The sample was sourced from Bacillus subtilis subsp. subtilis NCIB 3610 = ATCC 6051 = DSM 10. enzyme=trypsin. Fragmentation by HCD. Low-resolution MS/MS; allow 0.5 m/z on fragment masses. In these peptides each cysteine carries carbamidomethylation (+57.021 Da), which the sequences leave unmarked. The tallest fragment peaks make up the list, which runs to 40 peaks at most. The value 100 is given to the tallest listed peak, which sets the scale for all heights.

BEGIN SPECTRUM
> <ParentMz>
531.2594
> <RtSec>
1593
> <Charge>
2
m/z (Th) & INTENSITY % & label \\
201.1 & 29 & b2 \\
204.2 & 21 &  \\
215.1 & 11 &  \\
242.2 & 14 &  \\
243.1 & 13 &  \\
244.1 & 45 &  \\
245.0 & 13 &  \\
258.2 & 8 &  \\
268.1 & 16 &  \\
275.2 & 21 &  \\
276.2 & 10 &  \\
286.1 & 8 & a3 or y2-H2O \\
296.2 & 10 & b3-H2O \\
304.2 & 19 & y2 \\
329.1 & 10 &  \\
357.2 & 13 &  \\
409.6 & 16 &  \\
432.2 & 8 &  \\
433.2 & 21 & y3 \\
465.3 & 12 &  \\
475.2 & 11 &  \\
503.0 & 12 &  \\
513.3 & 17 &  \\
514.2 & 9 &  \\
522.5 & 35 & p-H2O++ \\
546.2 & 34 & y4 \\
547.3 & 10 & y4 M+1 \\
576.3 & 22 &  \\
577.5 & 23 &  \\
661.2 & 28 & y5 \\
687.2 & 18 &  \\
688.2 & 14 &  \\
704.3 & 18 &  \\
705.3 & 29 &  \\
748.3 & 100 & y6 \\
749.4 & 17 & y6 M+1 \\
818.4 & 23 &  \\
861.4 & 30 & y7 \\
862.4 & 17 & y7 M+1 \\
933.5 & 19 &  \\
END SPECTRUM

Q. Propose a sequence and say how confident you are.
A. EAISDLEER, almost certain